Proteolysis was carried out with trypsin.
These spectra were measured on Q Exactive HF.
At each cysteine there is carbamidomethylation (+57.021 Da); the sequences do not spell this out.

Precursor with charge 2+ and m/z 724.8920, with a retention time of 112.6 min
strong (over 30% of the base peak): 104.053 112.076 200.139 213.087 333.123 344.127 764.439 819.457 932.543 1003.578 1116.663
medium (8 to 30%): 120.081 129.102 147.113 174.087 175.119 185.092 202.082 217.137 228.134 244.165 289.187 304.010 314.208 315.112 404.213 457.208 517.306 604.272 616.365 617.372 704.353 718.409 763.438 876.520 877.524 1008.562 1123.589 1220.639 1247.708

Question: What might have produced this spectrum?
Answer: NSMIAITSTLLER (prob. 0.99)

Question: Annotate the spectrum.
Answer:
  104.053 Imm-M
  174.087 a2
  175.119 y1
  202.082 b2
  315.112 b3-H2O
  333.123 b3
  718.409 y6
  819.457 y7
  932.543 y8
  1003.578 y9
  1116.663 y10
  1247.708 y11

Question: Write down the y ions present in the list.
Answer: y1, y6, y7, y8, y9, y10 and y11.

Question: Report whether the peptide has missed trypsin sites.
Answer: No site was missed.